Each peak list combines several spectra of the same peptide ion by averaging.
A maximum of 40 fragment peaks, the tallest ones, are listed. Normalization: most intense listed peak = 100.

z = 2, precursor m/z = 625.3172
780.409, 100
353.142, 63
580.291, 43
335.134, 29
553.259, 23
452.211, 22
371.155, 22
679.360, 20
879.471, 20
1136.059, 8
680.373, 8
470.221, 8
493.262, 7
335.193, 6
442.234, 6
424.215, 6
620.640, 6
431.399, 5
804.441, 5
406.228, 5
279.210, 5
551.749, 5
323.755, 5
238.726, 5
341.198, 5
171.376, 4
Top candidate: Q(pyro)GTTVTVSSASTK
How sure: very high
Other contenders: none
Modifications: cyclisation to pyroglutamate on Q1
Elemental formula: C51H88N14O22
Monoisotopic mass: 1248.6198 Da
Interpreted peaks:
y3 335.193
y4 406.228
y5 493.262
y6 580.291
y7 679.360
y8 780.409
y9 879.471
b4 371.155
b5 470.221
b4-H2O 353.142
b5-H2O 452.211
b6-H2O 553.259
a5 442.234
y7 iso1 680.373

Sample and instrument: The data were collected using HCD fragmentation.